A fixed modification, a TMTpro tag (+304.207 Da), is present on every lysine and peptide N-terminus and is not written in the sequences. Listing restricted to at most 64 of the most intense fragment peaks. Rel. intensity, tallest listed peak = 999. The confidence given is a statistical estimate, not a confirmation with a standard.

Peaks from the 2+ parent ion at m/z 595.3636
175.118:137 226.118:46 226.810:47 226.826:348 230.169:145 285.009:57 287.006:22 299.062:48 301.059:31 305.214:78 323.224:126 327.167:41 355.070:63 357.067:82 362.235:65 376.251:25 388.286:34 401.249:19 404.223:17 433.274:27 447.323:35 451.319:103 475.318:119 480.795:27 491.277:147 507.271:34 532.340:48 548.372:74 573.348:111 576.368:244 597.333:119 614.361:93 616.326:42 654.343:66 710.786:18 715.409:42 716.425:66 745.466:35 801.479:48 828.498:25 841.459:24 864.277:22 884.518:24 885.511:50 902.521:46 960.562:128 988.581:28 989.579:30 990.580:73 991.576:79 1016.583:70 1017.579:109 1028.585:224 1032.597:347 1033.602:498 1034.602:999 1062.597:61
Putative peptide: GLTPQTLR (confidence 50%) or GITPQTIR (confidence 50%)
Mass alone cannot separate the I and L versions.
Neutral mass: 1188.713 Da
Peaks accounted for (top candidate): 175.118 [y1], 305.214 [intact tag], 362.235 [b1], 447.323 [a2], 475.318 [b2], 548.372 [a3], 576.368 [b3], 597.333 [y5-NH3], 614.361 [y5], 715.409 [y6], 801.479 [b5], 828.498 [y7], 884.518 [b6-H2O], 902.521 [b6]

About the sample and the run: Cleavage enzyme: trypsin. Which instrument? Orbitrap Fusion Lumos.